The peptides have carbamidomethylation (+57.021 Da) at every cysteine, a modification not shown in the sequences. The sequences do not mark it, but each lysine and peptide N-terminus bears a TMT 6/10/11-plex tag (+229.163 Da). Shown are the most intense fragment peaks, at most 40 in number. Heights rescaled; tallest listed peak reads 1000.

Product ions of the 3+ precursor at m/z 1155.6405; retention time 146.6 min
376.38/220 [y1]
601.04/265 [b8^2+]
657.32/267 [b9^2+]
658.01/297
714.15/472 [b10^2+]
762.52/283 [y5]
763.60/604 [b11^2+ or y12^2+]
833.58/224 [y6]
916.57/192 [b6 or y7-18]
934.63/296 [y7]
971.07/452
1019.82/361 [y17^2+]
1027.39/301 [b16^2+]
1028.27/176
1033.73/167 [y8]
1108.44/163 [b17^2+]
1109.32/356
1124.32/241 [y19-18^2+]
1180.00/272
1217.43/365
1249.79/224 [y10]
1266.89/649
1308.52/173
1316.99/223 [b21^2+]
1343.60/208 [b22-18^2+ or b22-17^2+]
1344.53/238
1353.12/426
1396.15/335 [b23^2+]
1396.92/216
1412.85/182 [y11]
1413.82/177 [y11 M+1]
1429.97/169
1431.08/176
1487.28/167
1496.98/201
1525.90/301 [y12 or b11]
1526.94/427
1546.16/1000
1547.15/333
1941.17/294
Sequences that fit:
#1 VNSEQEHFLIVPFGLLYSEVTASSLVK - very high
Molecular formula: C155[13C]8H256N34[15N]2O46; Monoisotopic mass: 3463.9009 Da; Precursor mass error: -0.3 ppm; Share of listed intensity explained: 47%; Cleavages seen: 11 of 26; Precursor neutral mass: 3463.900 Da

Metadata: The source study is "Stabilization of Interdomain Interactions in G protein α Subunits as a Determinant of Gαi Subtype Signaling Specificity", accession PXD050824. The biological source of the sample is Homo sapiens. Digestion was done with trypsin. Instrument: Orbitrap Fusion (fragmentation by CID). Fragment tolerance: 0.5 m/z.